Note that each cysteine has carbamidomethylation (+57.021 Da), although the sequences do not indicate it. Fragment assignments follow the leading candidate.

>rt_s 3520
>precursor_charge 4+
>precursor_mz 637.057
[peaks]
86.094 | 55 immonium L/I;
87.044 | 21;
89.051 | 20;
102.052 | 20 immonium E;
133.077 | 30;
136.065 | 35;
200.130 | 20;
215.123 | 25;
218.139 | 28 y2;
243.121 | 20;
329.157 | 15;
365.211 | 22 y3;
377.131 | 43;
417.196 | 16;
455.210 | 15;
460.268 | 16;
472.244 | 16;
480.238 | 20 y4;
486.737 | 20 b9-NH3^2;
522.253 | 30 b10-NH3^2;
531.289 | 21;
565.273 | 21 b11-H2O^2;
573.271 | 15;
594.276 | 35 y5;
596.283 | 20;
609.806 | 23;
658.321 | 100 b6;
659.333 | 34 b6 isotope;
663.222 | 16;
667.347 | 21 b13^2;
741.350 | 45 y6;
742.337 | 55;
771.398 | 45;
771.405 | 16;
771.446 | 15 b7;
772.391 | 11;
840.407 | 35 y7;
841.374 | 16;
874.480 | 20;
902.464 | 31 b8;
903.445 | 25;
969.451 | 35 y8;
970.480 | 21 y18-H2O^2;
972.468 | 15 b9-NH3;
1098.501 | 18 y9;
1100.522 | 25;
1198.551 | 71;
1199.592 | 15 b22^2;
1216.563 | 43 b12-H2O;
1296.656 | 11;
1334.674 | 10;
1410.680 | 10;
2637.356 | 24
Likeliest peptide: AQLHHAIMSASSVIEEVFNDFAK as its M+1 isotope
Confidence: 0.85
Not ruled out: AQ(deam)LHHAIMSASSVIEEVFNDFAK (0.05)
Mods: none
Formula: C113H174N30O35S
Calculated monoisotopic mass: 2543.2479 Da
Cleavages seen: 13 of 22

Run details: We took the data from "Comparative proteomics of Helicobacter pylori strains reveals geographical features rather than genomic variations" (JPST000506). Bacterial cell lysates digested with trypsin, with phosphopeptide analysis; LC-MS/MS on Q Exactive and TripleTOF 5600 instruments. Conditions of this sample: organism: Helicobacter pylori. The peptides result from digestion with trypsin.